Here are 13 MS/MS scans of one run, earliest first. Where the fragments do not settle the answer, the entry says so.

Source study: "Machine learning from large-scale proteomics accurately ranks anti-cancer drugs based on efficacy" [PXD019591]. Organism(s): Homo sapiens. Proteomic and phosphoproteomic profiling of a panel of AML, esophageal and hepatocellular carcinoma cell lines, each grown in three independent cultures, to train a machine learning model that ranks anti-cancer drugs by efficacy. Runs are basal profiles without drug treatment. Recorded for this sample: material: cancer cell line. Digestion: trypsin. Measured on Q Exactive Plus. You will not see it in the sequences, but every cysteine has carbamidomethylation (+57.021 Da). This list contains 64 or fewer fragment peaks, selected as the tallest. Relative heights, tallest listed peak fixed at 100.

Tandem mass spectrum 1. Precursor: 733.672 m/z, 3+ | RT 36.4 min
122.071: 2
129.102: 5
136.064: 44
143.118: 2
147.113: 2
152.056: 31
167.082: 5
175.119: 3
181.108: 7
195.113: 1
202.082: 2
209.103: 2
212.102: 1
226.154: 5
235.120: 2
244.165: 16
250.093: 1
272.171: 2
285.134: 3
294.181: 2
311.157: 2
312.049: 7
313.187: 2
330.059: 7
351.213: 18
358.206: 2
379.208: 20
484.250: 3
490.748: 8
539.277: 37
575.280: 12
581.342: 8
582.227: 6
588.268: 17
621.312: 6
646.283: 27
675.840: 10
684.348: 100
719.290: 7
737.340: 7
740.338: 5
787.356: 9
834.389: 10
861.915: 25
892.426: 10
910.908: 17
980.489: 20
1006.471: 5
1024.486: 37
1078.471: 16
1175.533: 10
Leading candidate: GLAHPPSYSNPPVYHGNS[+79.9663]PK (probable, 90%)
Interpreted peaks:
| m/z | ion |
|---|---|
| 129.102 | y1-H2O |
| 143.118 | a2 |
| 147.113 | y1 |
| 181.108 | internal AH-CO |
| 195.113 | internal PP |
| 202.082 | internal SN |
| 209.103 | internal AH |
| 212.102 | internal NP |
| 226.154 | y2-H2O |
| 235.120 | internal HP |
| 244.165 | y2 |
| 294.181 | internal PPV |
| 311.157 | y6-H3PO4^2 |
| 313.187 | y3-H3PO4 |
| 351.213 | a4 |
| 379.208 | b4 |
| 484.250 | y5-H3PO4 |
| 490.748 | y9-H3PO4^2 |
| 539.277 | y10-H3PO4^2 |
| 582.227 | y5 |
| 588.268 | y10^2 |
| 621.312 | y6-H3PO4 |
| 646.283 | internal PPSYSN |
| 719.290 | y6 |
| 861.915 | y16-H3PO4^2 |
| 892.426 | b9-H2O |
| 910.908 | y16^2 |
| 980.489 | y9-H3PO4 |
| 1006.471 | b10-H2O |
| 1024.486 | b10 |
| 1078.471 | y9 |
| 1175.533 | y10 |

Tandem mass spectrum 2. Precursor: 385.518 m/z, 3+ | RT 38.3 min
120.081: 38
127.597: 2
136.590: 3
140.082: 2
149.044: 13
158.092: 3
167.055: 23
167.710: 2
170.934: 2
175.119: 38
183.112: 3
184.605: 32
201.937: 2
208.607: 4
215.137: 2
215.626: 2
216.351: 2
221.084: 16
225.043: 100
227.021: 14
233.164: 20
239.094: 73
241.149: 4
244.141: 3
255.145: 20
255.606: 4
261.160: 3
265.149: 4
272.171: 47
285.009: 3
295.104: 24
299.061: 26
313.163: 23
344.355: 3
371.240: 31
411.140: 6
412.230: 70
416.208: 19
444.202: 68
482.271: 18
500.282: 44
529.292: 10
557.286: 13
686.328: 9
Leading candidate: SRS[+79.9663]MLEVPR (probable, 90%) or S[+79.9663]RSMLEVPR (outside chance, 5%)
The site of the modification is ambiguous.
Interpreted peaks (first sequence):
| m/z | ion |
|---|---|
| 136.590 | y2^2 |
| 158.092 | y1-NH3 |
| 175.119 | y1 |
| 244.141 | b2 |
| 255.145 | y2-NH3 |
| 272.171 | y2 |
| 313.163 | b3-H3PO4 |
| 371.240 | y3 |
| 411.140 | b3 |
| 444.202 | b4-H3PO4 |
| 482.271 | y4-H2O |
| 500.282 | y4 |
| 557.286 | b5-H3PO4 |
| 686.328 | b6-H3PO4 |

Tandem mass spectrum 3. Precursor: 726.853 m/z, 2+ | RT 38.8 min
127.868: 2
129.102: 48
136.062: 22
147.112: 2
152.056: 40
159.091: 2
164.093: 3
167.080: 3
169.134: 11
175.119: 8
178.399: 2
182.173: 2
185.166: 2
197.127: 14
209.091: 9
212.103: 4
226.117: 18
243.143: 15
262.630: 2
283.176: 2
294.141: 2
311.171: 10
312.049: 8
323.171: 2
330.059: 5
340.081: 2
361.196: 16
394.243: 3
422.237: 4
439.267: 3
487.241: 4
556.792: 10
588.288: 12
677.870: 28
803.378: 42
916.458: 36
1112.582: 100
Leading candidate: KNPVISQTGS[+79.9663]WR (probable, 95%) or KNPVISQT[+79.9663]GSWR (outside chance, 5%)
The site of the modification is ambiguous.
Interpreted peaks (first sequence):
| m/z | ion |
|---|---|
| 159.091 | immonium W |
| 169.134 | internal PV-CO |
| 175.119 | y1 |
| 197.127 | internal PV |
| 212.103 | internal NP |
| 226.117 | b2-NH3 |
| 243.143 | b2 |
| 311.171 | internal NPV |
| 323.171 | b3-NH3 |
| 361.196 | y2 |
| 422.237 | b4-NH3 |
| 439.267 | b4 |
| 487.241 | y4-H3PO4 |
| 556.792 | y10-H3PO4^2 |
| 588.288 | y5-H3PO4 |
| 677.870 | prec-H3PO4^2 |
| 803.378 | y7-H3PO4 |
| 916.458 | y8-H3PO4 |
| 1112.582 | y10-H3PO4 |

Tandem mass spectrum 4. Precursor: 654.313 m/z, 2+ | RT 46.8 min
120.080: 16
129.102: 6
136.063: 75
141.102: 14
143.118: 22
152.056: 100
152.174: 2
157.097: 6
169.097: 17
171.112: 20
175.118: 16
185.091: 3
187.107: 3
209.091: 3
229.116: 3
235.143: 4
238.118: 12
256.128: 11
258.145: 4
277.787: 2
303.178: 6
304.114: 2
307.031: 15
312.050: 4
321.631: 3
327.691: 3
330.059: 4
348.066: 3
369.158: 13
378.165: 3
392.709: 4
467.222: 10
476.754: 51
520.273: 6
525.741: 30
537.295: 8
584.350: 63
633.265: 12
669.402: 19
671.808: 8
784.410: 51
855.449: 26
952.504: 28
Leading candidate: GLSPAMS[+79.9663]PALQR (secure, 99%)
Interpreted peaks:
| m/z | ion |
|---|---|
| 141.102 | internal PA-CO |
| 143.118 | a2 |
| 157.097 | internal SP-CO |
| 169.097 | internal PA |
| 171.112 | b2 |
| 175.118 | y1 |
| 185.091 | internal SP |
| 238.118 | internal SPA-H2O |
| 256.128 | internal SPA |
| 258.145 | b3 |
| 303.178 | y2 |
| 392.709 | y7-H3PO4^2 |
| 476.754 | y9-H3PO4^2 |
| 520.273 | y10-H3PO4^2 |
| 525.741 | y9^2 |
| 584.350 | y5 |
| 784.410 | y7-H3PO4 |
| 855.449 | y8-H3PO4 |
| 952.504 | y9-H3PO4 |

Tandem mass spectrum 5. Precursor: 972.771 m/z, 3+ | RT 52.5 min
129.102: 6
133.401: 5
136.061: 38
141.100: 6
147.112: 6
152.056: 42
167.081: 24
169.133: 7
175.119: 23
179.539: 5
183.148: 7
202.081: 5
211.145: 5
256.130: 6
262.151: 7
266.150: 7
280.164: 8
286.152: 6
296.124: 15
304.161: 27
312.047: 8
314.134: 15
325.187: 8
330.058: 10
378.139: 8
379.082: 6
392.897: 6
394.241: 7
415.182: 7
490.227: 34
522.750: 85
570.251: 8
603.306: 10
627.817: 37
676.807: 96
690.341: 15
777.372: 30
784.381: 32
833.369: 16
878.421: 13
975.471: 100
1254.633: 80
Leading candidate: NSVDTATSSSLSTPSEPLS[+79.9663]PTSSLGEER (probable, 90%)
Interpreted peaks:
| m/z | ion |
|---|---|
| 175.119 | y1 |
| 183.148 | internal PL-CO |
| 202.081 | b2 |
| 211.145 | internal PL |
| 286.152 | y2-H2O |
| 296.124 | internal PSE-H2O |
| 304.161 | y2 |
| 314.134 | internal PSE |
| 378.139 | internal PLS[+79.9663] |
| 415.182 | internal TPSE |
| 490.227 | y4 |
| 522.750 | y10-H3PO4^2 |
| 570.251 | b6-H2O |
| 603.306 | y5 |
| 627.817 | y12-H3PO4^2 |
| 676.807 | y12^2 |
| 690.341 | y6 |
| 777.372 | y7 |
| 784.381 | y15-H3PO4^2 |
| 833.369 | y15^2 |
| 878.421 | y8 |
| 975.471 | y9 |
| 1254.633 | y12-H3PO4 |

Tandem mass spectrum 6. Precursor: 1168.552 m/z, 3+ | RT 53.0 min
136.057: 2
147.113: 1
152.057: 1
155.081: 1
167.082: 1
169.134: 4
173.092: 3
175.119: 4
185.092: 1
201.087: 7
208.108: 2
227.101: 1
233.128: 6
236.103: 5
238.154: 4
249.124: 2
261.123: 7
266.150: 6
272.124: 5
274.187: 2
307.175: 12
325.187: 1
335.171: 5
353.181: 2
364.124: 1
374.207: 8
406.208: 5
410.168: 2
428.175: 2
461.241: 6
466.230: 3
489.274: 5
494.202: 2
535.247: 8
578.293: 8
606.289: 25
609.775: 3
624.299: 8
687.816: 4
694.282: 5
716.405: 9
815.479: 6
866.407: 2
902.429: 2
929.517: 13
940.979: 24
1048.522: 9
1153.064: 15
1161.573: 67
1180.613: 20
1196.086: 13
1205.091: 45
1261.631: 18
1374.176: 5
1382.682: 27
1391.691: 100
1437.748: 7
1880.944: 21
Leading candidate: AEASS[+79.9663]PVPYLSPETNPASSTSAVNHNVNLTNVR (favoured, 80%) or AEAS[+79.9663]SPVPYLSPETNPASSTSAVNHNVNLTNVR (outside chance, 15%)
The site of the modification is ambiguous.
Interpreted peaks (first sequence):
| m/z | ion |
|---|---|
| 167.082 | internal SP-H2O |
| 173.092 | a2 |
| 175.119 | y1 |
| 185.092 | internal SP |
| 201.087 | b2 |
| 227.101 | internal PE |
| 233.128 | internal PY-CO |
| 261.123 | internal PY |
| 272.124 | b3 |
| 274.187 | y2 |
| 364.124 | internal S[+79.9663]PV |
| 374.207 | internal PYL |
| 428.175 | b5-H3PO4 |
| 461.241 | internal PYLS |
| 489.274 | y4 |
| 624.299 | b7-H3PO4 |
| 716.405 | y6 |
| 815.479 | y7 |
| 929.517 | y8 |
| 940.979 | y18^2 |
| 1048.522 | y20^2 |
| 1153.064 | y22-NH3^2 |
| 1161.573 | y22^2 |
| 1180.613 | y10 |
| 1196.086 | y23-H2O^2 |
| 1205.091 | y23^2 |
| 1261.631 | y24^2 |
| 1382.682 | y26-H2O^2 |
| 1391.691 | y26^2 |
| 1437.748 | y13 |
| 1880.944 | y18 |

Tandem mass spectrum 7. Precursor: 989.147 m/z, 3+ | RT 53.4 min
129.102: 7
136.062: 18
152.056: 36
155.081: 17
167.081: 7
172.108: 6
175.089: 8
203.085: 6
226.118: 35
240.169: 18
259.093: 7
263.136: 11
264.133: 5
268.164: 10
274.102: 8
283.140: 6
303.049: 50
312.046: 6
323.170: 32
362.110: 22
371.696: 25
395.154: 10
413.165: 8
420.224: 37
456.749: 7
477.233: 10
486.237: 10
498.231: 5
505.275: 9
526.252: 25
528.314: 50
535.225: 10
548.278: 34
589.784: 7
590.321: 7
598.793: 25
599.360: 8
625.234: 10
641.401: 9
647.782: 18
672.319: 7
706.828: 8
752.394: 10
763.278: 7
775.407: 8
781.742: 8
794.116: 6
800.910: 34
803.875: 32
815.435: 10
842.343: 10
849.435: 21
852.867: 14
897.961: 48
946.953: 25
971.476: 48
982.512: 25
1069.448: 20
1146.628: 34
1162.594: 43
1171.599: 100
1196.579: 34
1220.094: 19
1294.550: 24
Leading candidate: EEPGLPPQPQPPPPPLPQPGDKS[+79.9663]SWGR (uncertain, 50%) or EEPGLPPQPQPPPPPLPQPGDKSS[+79.9663]WGR (uncertain, 40%)
The site of the modification is ambiguous.
Interpreted peaks (first sequence):
| m/z | ion |
|---|---|
| 259.093 | b2 |
| 268.164 | internal PGL |
| 283.140 | internal QPG |
| 323.170 | internal PPQ |
| 395.154 | b4-H2O |
| 413.165 | b4 |
| 420.224 | internal PPQP |
| 486.237 | y9-H3PO4^2 |
| 526.252 | b5 |
| 535.225 | y9^2 |
| 548.278 | internal PPQPQ |
| 598.793 | y11-H3PO4^2 |
| 647.782 | y11^2 |
| 752.394 | y14-H3PO4^2 |
| 800.910 | y15-H3PO4^2 |
| 849.435 | y16-H3PO4^2 |
| 897.961 | y17-H3PO4^2 |
| 946.953 | y17^2 |
| 971.476 | y9-H3PO4 |
| 1069.448 | y9 |
| 1171.599 | y22-H3PO4^2 |
| 1196.579 | y11-H3PO4 |
| 1294.550 | y11 |

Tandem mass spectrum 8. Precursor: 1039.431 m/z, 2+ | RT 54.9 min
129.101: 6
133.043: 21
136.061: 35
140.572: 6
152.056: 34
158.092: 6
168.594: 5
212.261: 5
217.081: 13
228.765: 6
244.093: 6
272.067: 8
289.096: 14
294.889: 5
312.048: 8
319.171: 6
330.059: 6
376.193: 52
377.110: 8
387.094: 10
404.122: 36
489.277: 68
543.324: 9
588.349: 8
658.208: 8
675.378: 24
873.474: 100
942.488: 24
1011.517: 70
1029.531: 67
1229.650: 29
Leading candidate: SECQDMSLSS[+79.9663]PTSVLGGSR (secure, 98%)
Interpreted peaks:
| m/z | ion |
|---|---|
| 133.043 | immonium C(cam) |
| 158.092 | y1-NH3 |
| 217.081 | b2 |
| 244.093 | internal QD |
| 289.096 | internal CQ |
| 319.171 | y3 |
| 376.193 | y4 |
| 377.110 | b3 |
| 404.122 | internal CQD |
| 489.277 | y5 |
| 588.349 | y6 |
| 675.378 | y7 |
| 873.474 | y9 |
| 942.488 | y10-H3PO4 |
| 1029.531 | y11-H3PO4 |
| 1229.650 | y13-H3PO4 |

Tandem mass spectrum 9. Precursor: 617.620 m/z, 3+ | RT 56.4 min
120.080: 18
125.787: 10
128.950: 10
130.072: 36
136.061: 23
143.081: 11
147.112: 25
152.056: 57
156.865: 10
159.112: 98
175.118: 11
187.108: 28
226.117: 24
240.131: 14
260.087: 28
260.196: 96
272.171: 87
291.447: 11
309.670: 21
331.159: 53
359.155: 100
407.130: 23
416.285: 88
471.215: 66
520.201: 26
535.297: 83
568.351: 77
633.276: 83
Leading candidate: SVAAEGALLPQT[+79.9663]PPS[+79.9663]PR (probable, 90%)
Interpreted peaks:
| m/z | ion |
|---|---|
| 143.081 | internal AA |
| 159.112 | a2 |
| 175.118 | y1 |
| 187.108 | b2 |
| 226.117 | internal PQ |
| 240.131 | b3-H2O |
| 272.171 | y2 |
| 407.130 | internal PQT[+79.9663] |
| 471.215 | y8-H3PO4^2 |
| 520.201 | y8^2 |
| 535.297 | y5-H3PO4 |
| 633.276 | y5 |

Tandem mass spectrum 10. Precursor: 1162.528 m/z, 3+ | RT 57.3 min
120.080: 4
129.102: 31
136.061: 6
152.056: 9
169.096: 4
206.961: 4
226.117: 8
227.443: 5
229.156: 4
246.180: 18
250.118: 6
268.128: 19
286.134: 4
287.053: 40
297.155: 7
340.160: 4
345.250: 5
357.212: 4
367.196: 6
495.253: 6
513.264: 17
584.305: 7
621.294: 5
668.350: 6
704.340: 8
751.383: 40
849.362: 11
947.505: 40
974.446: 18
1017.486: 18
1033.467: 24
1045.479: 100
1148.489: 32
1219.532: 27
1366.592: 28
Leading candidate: APQAGSRT[+79.9663]PVPSTVQANTFEFADAEEDDEVKV (favoured, 65%) or APQAGS[+79.9663]RTPVPSTVQANTFEFADAEEDDEVKV (outside chance, 25%)
The site of the modification is ambiguous.
Interpreted peaks (first sequence):
| m/z | ion |
|---|---|
| 120.080 | immonium F |
| 169.096 | b2 |
| 226.117 | internal PQ |
| 229.156 | y2-NH3 |
| 246.180 | y2 |
| 297.155 | b3 |
| 345.250 | y3 |
| 357.212 | internal EVK |
| 513.264 | internal PSTVQ |
| 584.305 | internal PSTVQA |
| 668.350 | b7 |
| 704.340 | y6 |
| 751.383 | b8-H3PO4 |
| 849.362 | b8 |
| 947.505 | b10-H3PO4 |
| 1017.486 | a10 |
| 1033.467 | y9 |
| 1045.479 | b10 |
| 1148.489 | y10 |
| 1219.532 | y11 |
| 1366.592 | y12 |

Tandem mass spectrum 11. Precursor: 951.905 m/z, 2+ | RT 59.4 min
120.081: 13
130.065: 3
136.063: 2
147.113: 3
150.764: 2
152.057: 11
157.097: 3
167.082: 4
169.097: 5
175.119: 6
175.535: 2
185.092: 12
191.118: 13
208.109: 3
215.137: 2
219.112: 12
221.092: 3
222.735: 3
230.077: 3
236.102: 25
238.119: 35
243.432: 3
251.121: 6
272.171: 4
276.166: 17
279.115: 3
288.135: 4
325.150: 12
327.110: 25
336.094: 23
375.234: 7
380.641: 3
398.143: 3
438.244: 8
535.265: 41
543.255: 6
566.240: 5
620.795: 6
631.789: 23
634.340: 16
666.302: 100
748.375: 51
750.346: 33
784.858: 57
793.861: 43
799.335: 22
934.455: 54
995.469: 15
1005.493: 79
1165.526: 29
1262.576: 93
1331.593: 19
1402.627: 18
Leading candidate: AFSPAS[+79.9663]PCAWNVCVTR (secure, 99%)
Interpreted peaks:
| m/z | ion |
|---|---|
| 120.081 | immonium F |
| 157.097 | internal SP-CO |
| 167.082 | internal SP-H2O |
| 169.097 | internal PA |
| 175.119 | y1 |
| 185.092 | internal SP |
| 191.118 | a2 |
| 219.112 | b2 |
| 276.166 | y2 |
| 288.135 | b3-H2O |
| 336.094 | internal PAS[+79.9663] |
| 375.234 | y3 |
| 535.265 | y4 |
| 543.255 | b6-H3PO4 |
| 631.789 | y10^2 |
| 666.302 | y11-H3PO4^2 |
| 748.375 | y6 |
| 750.346 | y13-H3PO4^2 |
| 793.861 | y14-H3PO4^2 |
| 799.335 | y13^2 |
| 934.455 | y7 |
| 1005.493 | y8 |
| 1165.526 | y9 |
| 1262.576 | y10 |
| 1331.593 | y11-H3PO4 |
| 1402.627 | y12-H3PO4 |

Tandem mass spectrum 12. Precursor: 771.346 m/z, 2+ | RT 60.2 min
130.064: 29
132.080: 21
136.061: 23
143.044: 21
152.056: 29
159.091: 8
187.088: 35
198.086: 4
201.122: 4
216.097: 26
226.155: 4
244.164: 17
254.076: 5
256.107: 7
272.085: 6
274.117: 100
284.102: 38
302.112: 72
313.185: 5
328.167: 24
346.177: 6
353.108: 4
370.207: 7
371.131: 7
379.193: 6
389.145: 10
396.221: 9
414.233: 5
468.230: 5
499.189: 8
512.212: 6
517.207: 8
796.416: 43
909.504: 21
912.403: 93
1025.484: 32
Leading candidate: DWSQITAEVTS[+79.9663]PK (probable, 95%)
Interpreted peaks:
| m/z | ion |
|---|---|
| 159.091 | immonium W |
| 198.086 | internal SQ-H2O |
| 201.122 | internal VT |
| 216.097 | internal SQ |
| 226.155 | y2-H2O |
| 244.164 | y2 |
| 274.117 | a2 |
| 284.102 | b2-H2O |
| 302.112 | b2 |
| 313.185 | y3-H3PO4 |
| 371.131 | b3-H2O |
| 389.145 | b3 |
| 414.233 | y4-H3PO4 |
| 499.189 | b4-H2O |
| 512.212 | y4 |
| 517.207 | b4 |
| 912.403 | y8 |
| 1025.484 | y9 |

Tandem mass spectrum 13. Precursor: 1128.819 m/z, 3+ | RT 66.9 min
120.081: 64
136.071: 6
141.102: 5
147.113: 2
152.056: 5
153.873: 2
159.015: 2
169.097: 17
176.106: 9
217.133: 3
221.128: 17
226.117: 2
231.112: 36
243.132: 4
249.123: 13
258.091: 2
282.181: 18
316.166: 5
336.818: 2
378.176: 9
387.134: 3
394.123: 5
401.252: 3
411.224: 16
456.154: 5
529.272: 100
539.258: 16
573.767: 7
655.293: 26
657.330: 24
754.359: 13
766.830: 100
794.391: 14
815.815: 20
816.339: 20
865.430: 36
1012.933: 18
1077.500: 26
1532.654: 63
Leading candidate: FTFPALEEDVIYDDVPCES[+79.9663]PDAHQPGAER (probable, 90%)
Interpreted peaks:
| m/z | ion |
|---|---|
| 120.081 | immonium F |
| 141.102 | internal PA-CO |
| 169.097 | internal PA |
| 221.128 | a2 |
| 226.117 | internal QP |
| 231.112 | b2-H2O |
| 243.132 | internal LE |
| 249.123 | b2 |
| 258.091 | internal PC |
| 282.181 | internal PAL |
| 316.166 | internal FPA |
| 378.176 | b3-H2O |
| 387.134 | internal PCE |
| 394.123 | internal YDD |
| 411.224 | internal PALE |
| 529.272 | y5 |
| 539.258 | y10^2 |
| 573.767 | y11-H3PO4^2 |
| 655.293 | internal PALEED |
| 657.330 | y6 |
| 766.830 | y14-H3PO4^2 |
| 794.391 | y7 |
| 815.815 | y14^2 |
| 865.430 | y8 |
| 1012.933 | y18-H3PO4^2 |
| 1077.500 | y10 |
| 1532.654 | y14-H3PO4 |